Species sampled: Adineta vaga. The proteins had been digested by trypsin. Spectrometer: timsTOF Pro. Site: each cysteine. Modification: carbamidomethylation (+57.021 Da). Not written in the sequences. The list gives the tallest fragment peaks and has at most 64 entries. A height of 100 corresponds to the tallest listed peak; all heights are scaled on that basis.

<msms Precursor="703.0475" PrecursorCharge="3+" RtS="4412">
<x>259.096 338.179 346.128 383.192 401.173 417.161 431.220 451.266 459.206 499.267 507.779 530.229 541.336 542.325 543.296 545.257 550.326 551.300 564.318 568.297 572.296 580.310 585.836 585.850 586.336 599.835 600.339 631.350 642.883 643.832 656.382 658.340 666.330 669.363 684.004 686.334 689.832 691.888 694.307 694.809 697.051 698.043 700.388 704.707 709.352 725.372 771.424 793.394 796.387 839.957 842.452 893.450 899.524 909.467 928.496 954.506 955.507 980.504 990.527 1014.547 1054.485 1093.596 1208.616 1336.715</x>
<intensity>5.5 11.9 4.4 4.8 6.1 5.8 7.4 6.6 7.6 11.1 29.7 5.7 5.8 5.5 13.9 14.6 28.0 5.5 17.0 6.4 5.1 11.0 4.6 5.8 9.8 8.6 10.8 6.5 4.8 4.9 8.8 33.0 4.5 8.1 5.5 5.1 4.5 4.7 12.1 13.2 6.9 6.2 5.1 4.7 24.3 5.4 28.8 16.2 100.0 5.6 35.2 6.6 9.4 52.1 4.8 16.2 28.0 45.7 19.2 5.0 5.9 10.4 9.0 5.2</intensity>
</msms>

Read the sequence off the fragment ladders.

The neutral mass is 2106.121 Da for the 3+ precursor at m/z 703.0475.

y series | from C-terminus | start H2O + H+ (19.018):
y2 338.179: +319.161 = maybe R + Y; order not shown
y3 451.266: +113.087 = L/I
y4 580.310: +129.044 = E
y5 709.352: +129.042 = E
y6 796.387: +87.035 = S
y7 909.467: +113.080 = L/I
y8 980.504: +71.037 = A
y9 1093.596: +113.092 = L/I
y10 1208.616: +115.020 = D
y11 1336.715: +128.099 = K
Last y ion to whole peptide (MH+): 770.41 = a gap (residues unknown)

In the b series, reading runs from the N-terminus and begins at a proton (1.007):
b ion 545.257: +544.250 = a gap (residues unknown)
b ion 658.340: +113.083 = L/I
b ion 771.424: +113.084 = L/I
b ion 899.524: +128.100 = K
b ion 1014.547: +115.023 = D

So far the sequence reads [544.250 Da]LLKDLALSEEL[319.161 Da], with masses in place of the unread parts. L is written for L/I.

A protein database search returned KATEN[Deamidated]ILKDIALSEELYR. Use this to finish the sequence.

KATEN[Deamidated] weighs 544.249, for the gap of 544.250.
YR weighs 319.164, for the gap of 319.161.
Whole peptide: calculated 2106.121 Da, measured 2106.121.

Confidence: 0.95
Fragment annotation:
338.179	y2
417.161	int ATEN[Deamidated]
451.266	y3
459.206	int TEN[Deamidated]I
499.267	b9-NH3++
507.779	b9++
545.257	b5
564.318	b10++
580.310	y4
599.835	b11++
600.339	b11++ iso1
656.382	b12++
658.340	b6
697.051	precursor-H2O+++
709.352	y5
771.424	b7
796.387	y6
899.524	b8
909.467	y7
954.506	y16++
980.504	y8
1014.547	b9
1093.596	y9
1208.616	y10
1336.715	y11